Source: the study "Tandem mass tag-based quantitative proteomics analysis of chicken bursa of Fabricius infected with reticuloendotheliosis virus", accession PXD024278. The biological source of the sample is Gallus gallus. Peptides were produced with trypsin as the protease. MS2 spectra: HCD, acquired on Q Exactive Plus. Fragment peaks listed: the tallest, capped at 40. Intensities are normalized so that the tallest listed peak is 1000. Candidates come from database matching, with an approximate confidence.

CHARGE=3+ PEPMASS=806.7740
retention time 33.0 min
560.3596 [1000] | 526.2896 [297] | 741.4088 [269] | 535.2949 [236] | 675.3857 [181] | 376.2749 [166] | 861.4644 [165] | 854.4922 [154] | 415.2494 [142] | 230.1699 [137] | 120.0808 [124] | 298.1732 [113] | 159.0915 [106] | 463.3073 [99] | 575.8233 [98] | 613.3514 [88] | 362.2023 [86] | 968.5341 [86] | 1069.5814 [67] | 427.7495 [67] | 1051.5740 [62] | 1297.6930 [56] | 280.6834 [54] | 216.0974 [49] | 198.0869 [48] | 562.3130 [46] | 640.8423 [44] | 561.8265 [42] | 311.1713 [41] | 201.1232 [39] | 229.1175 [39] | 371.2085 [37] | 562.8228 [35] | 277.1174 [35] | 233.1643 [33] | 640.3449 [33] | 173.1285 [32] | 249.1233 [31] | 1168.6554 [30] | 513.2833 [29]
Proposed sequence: (+229.16)-ANPTQLNTVEFLWDPSK(+229.16), very high
Mods: a TMT 6/10/11-plex tag on the N-terminus and a TMT 6/10/11-plex tag on K17
Formula: C105[13C]8H174N24[15N]2O32
Explained intensity: 72%
Backbone bonds with an ion: 13 of 16
Peak annotations: {"y1": 376.2749, "y2": 463.3073, "y3": 560.3596, "y3^2": 280.6834, "y4": 675.3857, "y5": 861.4644, "b2": 415.2494, "b4": 613.3514, "b5": 741.4088, "b6": 854.4922, "b7": 968.5341, "b8": 1069.5814, "b9": 1168.6554, "b10": 1297.6930, "b8-H2O": 1051.5740, "int TV-CO": 173.1285, "int NT-H2O": 198.0869, "int TV": 201.1232, "int NT": 216.0974, "int VE": 229.1175, "int EF-CO": 249.1233, "int EF": 277.1174, "imm(F)": 120.0808, "imm(W)": 159.0915, "tag ion": 230.1699}